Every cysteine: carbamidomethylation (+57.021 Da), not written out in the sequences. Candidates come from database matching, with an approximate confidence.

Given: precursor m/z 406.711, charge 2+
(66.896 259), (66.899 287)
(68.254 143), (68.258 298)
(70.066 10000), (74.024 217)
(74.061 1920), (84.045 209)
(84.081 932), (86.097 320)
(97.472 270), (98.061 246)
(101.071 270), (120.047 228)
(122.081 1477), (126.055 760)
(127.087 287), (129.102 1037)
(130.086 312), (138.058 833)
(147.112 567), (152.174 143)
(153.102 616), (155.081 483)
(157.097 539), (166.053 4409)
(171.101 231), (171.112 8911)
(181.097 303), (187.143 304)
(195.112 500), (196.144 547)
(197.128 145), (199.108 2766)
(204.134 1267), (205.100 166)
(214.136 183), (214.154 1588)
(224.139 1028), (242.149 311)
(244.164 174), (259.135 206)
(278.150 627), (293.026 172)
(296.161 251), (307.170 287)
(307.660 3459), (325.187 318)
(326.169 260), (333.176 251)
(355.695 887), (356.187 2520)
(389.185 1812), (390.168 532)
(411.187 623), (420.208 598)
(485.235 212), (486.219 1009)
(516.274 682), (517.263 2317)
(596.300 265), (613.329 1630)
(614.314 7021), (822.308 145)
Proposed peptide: TPPPSQ[+0.9840]GK (prob. 99%)
Mods: deamidation on Q6
Chemical formula: C35H57N9O13
Bonds covered: 7 of 7
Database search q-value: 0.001
Source protein: Myelin basic protein (Mbp, P04370)
Location: 229-236
Organism: Mus musculus
Precursor neutral mass: 811.407 Da
Order not fixed by the main ion series: none
Peaks accounted for:
- 147.112: y1
- 204.134: y2
- 333.176: y3
- 420.208: y4
- 517.263: y5
- 259.135: y5++
- 614.314: y6
- 307.660: y6++
- 356.187: y7++
- 199.108: b2
- 296.161: b3
- 129.102: y1-H2O
- 130.086: y1-NH3
- 596.300: y6-H2O
- 181.097: b2-H2O
- 278.150: b3-H2O
- 74.061: a1
- 171.112: a2
- 195.112: int(PP)
- 411.187: int(PPSQ[+0.9840])
- 70.066: immonium P
- 84.081: immonium K-NH3

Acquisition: The sample is from Mus musculus. Sample details: genotype: wild type. Digestion enzyme: trypsin. Recorded with HCD fragmentation (instrument: Q Exactive Plus).